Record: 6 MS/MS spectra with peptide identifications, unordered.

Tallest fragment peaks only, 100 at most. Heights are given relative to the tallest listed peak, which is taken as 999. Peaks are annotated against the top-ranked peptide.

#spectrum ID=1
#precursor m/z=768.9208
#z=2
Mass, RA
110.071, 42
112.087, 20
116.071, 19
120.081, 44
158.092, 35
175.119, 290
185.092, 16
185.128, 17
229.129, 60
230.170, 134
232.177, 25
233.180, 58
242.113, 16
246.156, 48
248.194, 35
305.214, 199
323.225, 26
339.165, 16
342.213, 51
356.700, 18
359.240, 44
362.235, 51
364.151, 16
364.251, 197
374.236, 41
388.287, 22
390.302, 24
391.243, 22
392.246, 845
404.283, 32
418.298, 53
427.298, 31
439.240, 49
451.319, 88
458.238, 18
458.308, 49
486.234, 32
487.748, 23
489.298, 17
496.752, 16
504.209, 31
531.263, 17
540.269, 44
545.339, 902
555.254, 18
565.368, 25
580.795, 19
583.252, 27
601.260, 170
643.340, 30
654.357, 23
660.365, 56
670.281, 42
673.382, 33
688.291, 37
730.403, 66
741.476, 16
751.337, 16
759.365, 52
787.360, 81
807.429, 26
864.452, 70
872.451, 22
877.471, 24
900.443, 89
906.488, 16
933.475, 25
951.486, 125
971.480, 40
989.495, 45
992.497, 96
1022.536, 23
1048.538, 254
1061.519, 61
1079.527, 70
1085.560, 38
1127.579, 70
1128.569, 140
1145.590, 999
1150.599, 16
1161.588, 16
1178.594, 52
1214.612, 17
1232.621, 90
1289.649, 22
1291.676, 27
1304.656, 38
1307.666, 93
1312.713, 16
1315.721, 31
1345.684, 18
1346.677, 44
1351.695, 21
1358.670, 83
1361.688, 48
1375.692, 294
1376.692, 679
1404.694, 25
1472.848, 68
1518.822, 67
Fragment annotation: 175.119 [y1]; 246.156 [y2]; 359.240 [y3]; 458.308 [y4]; 545.339 [y5]; 660.365 [y6]; 807.429 [y7]; 864.452 [y8]; 951.486 [y9]; 1048.538 [y10]; 1145.590 [y11]; 392.246 [b1]; 489.298 [b2]; 673.382 [b4]; 730.403 [b5]; 877.471 [b6]; 992.497 [b7]; 1079.527 [b8]; 1178.594 [b9]; 1291.676 [b10]; 158.092 [y1-NH3]; 229.129 [y2-NH3]; 342.213 [y3-NH3]; 643.340 [y6-NH3]; 933.475 [y9-H2O]; 1127.579 [y11-H2O]; 1128.569 [y11-NH3]; 1061.519 [b8-H2O]; 364.251 [a1]; 1150.599 [a9]; 185.092 [internal-PS]; 185.128 [internal-IA]; 242.113 [internal-PSG]; 339.165 [internal-PPSG]; 486.234 [internal-PPSGF]; 504.209 [internal-PSGFD]; 601.260 [internal-PPSGFD]; 112.087 [imm. R-NH3]; 120.081 [imm. F]; 305.214 [whole tag]
Peptide matches:
* [TMTpro]-SPPSGFDSVIAR, probability 99%
Modifications: a TMTpro tag on the N-terminus | Molecular formula: C62[13C]7H110N16[15N]2O21 | Calculated mass: 1535.8268 Da | Error: +0.1 ppm | Share of listed intensity explained: 63% | Backbone bonds with an ion: 11 of 11

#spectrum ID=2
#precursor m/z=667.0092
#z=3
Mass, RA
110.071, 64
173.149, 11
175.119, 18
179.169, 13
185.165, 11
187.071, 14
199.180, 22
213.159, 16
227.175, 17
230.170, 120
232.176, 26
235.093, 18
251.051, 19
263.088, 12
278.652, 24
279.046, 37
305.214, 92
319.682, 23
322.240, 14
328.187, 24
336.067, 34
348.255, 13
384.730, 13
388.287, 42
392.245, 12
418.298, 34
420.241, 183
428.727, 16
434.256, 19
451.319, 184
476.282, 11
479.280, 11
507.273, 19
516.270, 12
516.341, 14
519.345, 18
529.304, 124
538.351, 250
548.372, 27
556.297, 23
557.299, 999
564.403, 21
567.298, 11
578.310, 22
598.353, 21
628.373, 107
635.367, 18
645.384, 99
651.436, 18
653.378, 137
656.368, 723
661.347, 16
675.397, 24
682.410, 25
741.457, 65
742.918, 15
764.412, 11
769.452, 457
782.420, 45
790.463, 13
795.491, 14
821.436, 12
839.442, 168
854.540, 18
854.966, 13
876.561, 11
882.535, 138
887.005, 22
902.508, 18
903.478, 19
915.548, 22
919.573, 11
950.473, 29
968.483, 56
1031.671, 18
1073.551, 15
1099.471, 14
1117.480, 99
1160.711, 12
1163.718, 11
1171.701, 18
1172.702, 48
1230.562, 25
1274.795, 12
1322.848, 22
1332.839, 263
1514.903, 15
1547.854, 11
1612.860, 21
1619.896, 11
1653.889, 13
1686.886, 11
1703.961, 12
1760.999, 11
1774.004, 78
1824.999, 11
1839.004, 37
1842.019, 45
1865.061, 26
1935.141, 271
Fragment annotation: 451.319 [y1]; 538.351 [y2]; 653.378 [y3]; 782.420 [y4]; 839.442 [y5]; 968.483 [y6]; 1117.480 [y7]; 1230.562 [y8]; 420.241 [b1]; 557.299 [b2]; 656.368 [b3]; 769.452 [b4]; 882.535 [b5]; 516.270 [b6(2+)]; 635.367 [y3-H2O]; 764.412 [y4-H2O]; 821.436 [y5-H2O]; 950.473 [y6-H2O]; 1099.471 [y7-H2O]; 319.682 [b3-H2O(2+)]; 392.245 [a1]; 529.304 [a2]; 628.373 [a3]; 741.457 [a4]; 854.540 [a5]; 185.165 [internal-VL-CO]; 187.071 [internal-EG]; 199.180 [internal-LL-CO]; 213.159 [internal-VL]; 227.175 [internal-LL]; 235.093 [internal-LC[+45.9877]-CO]; 251.051 [internal-C[+45.9877]E-CO]; 263.088 [internal-LC[+45.9877]]; 279.046 [internal-C[+45.9877]E]; 336.067 [internal-C[+45.9877]EG]; 110.071 [imm. H]; 305.214 [whole tag]
Peptide matches:
* [+304.2071]-DHVLLC[+45.9877]EGEDSK[+304.2071], probability 90%

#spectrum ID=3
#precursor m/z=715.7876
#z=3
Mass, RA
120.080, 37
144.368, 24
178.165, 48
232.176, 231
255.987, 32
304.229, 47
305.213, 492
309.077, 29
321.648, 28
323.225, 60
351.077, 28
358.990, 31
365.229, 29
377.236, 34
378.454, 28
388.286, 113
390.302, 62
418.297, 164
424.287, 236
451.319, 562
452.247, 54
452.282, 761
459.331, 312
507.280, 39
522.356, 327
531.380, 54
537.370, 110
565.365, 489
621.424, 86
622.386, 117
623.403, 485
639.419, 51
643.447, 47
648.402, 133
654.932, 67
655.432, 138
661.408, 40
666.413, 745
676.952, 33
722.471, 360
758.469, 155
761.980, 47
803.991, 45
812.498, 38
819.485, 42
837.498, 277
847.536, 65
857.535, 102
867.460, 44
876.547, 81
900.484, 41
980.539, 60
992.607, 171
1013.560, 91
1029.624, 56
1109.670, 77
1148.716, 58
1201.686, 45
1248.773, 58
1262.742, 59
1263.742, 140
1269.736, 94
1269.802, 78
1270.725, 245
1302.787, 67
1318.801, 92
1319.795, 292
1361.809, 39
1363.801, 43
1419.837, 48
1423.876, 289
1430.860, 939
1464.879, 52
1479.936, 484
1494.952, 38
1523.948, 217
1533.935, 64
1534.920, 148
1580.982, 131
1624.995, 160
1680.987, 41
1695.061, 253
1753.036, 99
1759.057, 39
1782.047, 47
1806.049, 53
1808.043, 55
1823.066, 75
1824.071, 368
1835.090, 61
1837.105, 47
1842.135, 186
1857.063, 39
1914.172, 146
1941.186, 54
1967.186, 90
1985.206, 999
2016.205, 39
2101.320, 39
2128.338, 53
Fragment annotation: 451.319 [y1]; 522.356 [y2]; 623.403 [y3]; 722.471 [y4]; 837.498 [y5]; 1269.802 [y6]; 1479.936 [y8]; 1580.982 [y9]; 847.536 [y10(2+)]; 452.282 [b1]; 565.365 [b2]; 666.413 [b3]; 876.547 [b5]; 654.932 [b6(2+)]; 1423.876 [b7]; 761.980 [b8(2+)]; 812.498 [b9(2+)]; 819.485 [y5-H2O]; 648.402 [b3-H2O]; 803.991 [b9-NH3(2+)]; 424.287 [a1]; 537.370 [a2]; 643.447 [internal-PLK[TMTpro]]; 758.469 [internal-PLK[TMTpro]D]; 857.535 [internal-PLK[TMTpro]DV]; 120.080 [imm. F]; 305.213 [whole tag]
Peptide matches:
* [TMTpro]-FLTPLK[TMTpro]DVTAK[TMTpro], probability 99%
Modifications: a TMTpro tag on the N-terminus, a TMTpro tag on K6 and a TMTpro tag on K11 | Molecular formula: C82[13C]21H172N16[15N]6O25 | Calculated mass: 2144.3391 Da | Error: +0.9 ppm | Share of listed intensity explained: 45% | Backbone bonds with an ion: 9 of 10

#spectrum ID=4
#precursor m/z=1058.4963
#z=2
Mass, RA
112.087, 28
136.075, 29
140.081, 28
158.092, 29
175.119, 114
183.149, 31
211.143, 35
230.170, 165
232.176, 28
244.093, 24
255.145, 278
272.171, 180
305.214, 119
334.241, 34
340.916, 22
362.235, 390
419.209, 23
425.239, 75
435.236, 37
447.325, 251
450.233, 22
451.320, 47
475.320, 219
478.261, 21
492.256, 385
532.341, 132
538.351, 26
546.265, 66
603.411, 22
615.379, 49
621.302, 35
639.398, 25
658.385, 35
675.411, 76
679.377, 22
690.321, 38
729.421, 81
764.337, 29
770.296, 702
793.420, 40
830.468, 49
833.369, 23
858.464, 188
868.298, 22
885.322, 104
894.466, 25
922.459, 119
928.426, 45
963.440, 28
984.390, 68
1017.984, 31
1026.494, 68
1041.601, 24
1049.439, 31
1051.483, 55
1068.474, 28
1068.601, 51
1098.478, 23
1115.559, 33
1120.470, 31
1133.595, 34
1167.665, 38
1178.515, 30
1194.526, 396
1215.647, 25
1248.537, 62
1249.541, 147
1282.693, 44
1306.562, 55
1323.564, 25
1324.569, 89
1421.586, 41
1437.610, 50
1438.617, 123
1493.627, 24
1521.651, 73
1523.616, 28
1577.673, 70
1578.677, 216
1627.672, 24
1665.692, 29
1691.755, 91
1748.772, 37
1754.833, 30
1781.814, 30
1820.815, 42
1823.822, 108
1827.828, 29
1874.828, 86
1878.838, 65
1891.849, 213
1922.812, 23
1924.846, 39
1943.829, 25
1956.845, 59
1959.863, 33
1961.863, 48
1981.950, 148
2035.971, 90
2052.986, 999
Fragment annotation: 175.119 [y1]; 272.171 [y2]; 435.236 [y3]; 492.256 [y4]; 621.302 [y5]; 770.296 [y6]; 885.322 [y7]; 984.390 [y8]; 1194.526 [y10]; 1323.564 [y11]; 1437.610 [y12]; 362.235 [b1]; 475.320 [b2]; 532.341 [b3]; 679.377 [b4]; 793.420 [b5]; 922.459 [b6]; 158.092 [y1-NH3]; 255.145 [y2-NH3]; 868.298 [y7-NH3]; 1577.673 [y14-CH4SO]; 615.379 [b4-CH4SO]; 729.421 [b5-CH4SO]; 858.464 [b6-CH4SO]; 1068.601 [b8-CH4SO]; 1167.665 [b9-CH4SO]; 1282.693 [b10-CH4SO]; 1924.846 [b15-NH3]; 334.241 [a1]; 447.325 [a2]; 894.466 [a6]; 1026.494 [precursor-CH4SO(2+)]; 183.149 [internal-PL-CO]; 211.143 [internal-PL]; 244.093 [internal-NE]; 425.239 [internal-PLVD]; 112.087 [imm. R-NH3]; 136.075 [imm. Y]; 305.214 [whole tag]
Peptide matches:
* [+304.2071]-GIGM[+15.9949]NEPLVDC[+45.9877]EGYPR, probability 90%

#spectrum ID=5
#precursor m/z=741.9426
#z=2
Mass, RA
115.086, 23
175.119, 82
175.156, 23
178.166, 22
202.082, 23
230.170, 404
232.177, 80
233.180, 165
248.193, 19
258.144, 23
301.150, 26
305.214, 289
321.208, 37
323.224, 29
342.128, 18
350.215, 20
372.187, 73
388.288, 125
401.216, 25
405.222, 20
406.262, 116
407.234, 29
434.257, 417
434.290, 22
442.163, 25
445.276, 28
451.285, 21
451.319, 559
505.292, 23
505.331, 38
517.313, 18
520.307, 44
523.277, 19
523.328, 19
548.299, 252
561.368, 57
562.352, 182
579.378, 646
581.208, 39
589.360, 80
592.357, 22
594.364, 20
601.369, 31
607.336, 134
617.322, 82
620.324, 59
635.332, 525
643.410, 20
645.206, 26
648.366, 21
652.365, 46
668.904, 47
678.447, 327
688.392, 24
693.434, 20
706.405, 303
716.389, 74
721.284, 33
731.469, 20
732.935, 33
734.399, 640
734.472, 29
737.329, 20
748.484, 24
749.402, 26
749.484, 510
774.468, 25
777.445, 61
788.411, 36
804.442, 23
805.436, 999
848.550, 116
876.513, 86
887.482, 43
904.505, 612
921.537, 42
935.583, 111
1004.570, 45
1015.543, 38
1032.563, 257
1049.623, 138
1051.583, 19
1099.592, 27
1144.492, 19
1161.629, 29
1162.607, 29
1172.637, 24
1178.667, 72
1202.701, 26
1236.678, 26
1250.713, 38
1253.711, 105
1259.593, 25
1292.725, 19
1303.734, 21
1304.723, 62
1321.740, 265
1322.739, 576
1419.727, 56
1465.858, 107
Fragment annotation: 451.319 [y1]; 579.378 [y2]; 678.447 [y3]; 749.484 [y4]; 848.550 [y5]; 935.583 [y6]; 1049.623 [y7]; 434.257 [b1]; 548.299 [b2]; 635.332 [b3]; 734.399 [b4]; 805.436 [b5]; 904.505 [b6]; 1032.563 [b7]; 434.290 [y1-NH3]; 561.368 [y2-H2O]; 562.352 [y2-NH3]; 731.469 [y4-H2O]; 617.322 [b3-H2O]; 716.389 [b4-H2O]; 788.411 [b5-NH3]; 887.482 [b6-NH3]; 1015.543 [b7-NH3]; 406.262 [a1]; 520.307 [a2]; 607.336 [a3]; 706.405 [a4]; 777.445 [a5]; 876.513 [a6]; 1004.570 [a7]; 732.935 [precursor-H2O(2+)]; 202.082 [internal-NS]; 258.144 [internal-SVA]; 301.150 [internal-NSV]; 372.187 [internal-NSVA]; 305.214 [whole tag]
Peptide matches:
* [TMTpro]-ENSVAVQK[TMTpro], probability 99%
Modifications: a TMTpro tag on the N-terminus and a TMTpro tag on K8 | Molecular formula: C52[13C]14H113N13[15N]4O20 | Calculated mass: 1481.8699 Da | Error: +0.5 ppm | Share of listed intensity explained: 69% | Backbone bonds with an ion: 7 of 7

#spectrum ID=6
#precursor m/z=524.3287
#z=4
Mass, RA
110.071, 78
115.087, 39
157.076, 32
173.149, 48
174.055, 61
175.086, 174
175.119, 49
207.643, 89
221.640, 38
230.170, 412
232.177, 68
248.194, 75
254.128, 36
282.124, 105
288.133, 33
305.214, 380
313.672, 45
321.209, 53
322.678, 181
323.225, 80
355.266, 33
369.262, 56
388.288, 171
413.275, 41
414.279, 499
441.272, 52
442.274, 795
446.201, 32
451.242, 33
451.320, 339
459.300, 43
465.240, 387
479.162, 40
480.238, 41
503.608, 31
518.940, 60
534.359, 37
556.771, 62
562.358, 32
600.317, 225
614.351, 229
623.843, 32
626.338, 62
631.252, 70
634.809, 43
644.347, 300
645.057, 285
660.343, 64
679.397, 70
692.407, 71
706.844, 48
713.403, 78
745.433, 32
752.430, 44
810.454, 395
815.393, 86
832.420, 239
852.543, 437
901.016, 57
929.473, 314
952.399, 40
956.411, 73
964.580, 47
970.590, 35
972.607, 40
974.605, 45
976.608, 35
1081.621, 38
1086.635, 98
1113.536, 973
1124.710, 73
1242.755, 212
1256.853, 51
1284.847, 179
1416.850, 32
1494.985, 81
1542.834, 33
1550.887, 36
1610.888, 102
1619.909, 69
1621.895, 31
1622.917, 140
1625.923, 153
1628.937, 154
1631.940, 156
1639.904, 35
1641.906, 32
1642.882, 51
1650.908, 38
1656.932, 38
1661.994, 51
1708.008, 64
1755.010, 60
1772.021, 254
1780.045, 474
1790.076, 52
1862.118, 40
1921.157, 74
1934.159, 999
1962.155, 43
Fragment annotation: 451.320 [y1]; 600.317 [y2]; 713.403 [y3]; 810.454 [y4]; 1242.755 [y5]; 679.397 [y6(2+)]; 369.262 [b1(2+)]; 852.543 [b2]; 1284.847 [b3]; 1494.985 [b5]; 1256.853 [a3]; 305.214 [whole tag]
Peptide matches:
* [+304.2071]-K[+304.2071]DK[+304.2071]PLC[+45.9877]K[+304.2071], probability 90%

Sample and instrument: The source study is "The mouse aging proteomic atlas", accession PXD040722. The sample material stems from Mus musculus. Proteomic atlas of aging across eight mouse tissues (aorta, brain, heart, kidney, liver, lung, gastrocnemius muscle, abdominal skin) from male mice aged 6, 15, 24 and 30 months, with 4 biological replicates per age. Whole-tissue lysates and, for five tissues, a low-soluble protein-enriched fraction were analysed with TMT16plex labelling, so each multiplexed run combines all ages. The digesting enzyme was trypsin. Source instrument: Orbitrap Fusion Lumos.